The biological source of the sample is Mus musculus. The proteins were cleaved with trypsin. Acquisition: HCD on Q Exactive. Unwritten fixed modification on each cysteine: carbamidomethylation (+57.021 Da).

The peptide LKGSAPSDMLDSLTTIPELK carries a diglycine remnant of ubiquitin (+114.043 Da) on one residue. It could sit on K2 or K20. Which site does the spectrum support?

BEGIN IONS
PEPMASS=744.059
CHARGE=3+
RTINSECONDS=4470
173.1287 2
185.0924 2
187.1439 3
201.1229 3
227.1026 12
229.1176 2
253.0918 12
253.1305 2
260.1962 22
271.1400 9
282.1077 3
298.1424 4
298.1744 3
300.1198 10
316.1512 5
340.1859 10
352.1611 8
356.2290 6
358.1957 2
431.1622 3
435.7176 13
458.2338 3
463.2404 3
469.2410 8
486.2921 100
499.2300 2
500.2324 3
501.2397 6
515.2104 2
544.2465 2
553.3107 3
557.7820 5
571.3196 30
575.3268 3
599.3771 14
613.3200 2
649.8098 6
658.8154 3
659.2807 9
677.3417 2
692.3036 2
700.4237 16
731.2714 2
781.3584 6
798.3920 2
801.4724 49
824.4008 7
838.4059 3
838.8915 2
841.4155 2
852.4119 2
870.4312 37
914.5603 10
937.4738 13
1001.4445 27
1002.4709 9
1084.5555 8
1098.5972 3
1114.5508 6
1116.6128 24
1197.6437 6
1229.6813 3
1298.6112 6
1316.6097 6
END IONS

The modified residue is K2: LK[+114.0429]GSAPSDMLDSLTTIPELK. K2 accounts for y4 at 486.2921, y7 at 801.4724 and b8 at 870.4312, which K20 cannot do.

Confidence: 99%
Fragment ions: y2 (260.1962); y4 (486.2921); y5 (599.3771); y6 (700.4237); y7 (801.4724); y8 (914.5603); y10 (1116.6128); b2 (356.2290); b5 (571.3196); b8 (870.4312); b8++ (435.7176); b9++ (501.2397); b10 (1114.5508); b10++ (557.7820); b12 (1316.6097); b12++ (658.8154); y10-H2O (1098.5972); b5-H2O (553.3107); b12-H2O (1298.6112); b12-H2O++ (649.8098); internal-SL-CO (173.1287); internal-PS (185.0924); internal-SL (201.1229); internal-PE (227.1026); internal-LD (229.1176); internal-PSD-H2O (282.1077); internal-LDS-H2O (298.1424); internal-PSD (300.1198); internal-LDS (316.1512); internal-IPE (340.1859); internal-PSDM (431.1622); internal-K[+114.0429]GSA (458.2338); internal-PSDML (544.2465)